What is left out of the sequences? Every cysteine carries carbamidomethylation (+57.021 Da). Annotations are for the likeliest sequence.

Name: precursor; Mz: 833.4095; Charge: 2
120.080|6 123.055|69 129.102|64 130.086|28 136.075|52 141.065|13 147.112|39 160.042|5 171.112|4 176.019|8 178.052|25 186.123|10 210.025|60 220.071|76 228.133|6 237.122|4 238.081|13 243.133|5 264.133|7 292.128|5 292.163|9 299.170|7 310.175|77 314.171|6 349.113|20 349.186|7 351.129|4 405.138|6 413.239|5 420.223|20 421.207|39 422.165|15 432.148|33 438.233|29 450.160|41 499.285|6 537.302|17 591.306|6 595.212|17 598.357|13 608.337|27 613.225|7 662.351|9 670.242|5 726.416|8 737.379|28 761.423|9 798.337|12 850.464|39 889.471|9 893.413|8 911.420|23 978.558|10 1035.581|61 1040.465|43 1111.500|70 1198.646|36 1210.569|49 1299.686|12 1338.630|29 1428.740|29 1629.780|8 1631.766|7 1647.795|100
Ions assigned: -
Possible sequences: not identified

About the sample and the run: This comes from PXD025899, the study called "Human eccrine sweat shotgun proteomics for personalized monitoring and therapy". Taxonomy: Homo sapiens. Eccrine sweat from healthy adult volunteers, collected by a standardized pilocarpine iontophoresis method, was profiled by shotgun proteomics to build a deep reference sweat proteome. Individual samples were run in three series, each with a pooled sample analysed in narrow m/z ranges to build a library for match-between-runs. Inter-individual variability was related to sweat secretion parameters. The sample: material: eccrine sweat; clinical group: healthy. Peptides were generated by digestion with trypsin. The peptides were measured on Q Exactive Plus. Processing: isotope clusters collapsed and converted to charge 1; other peaks left as measured.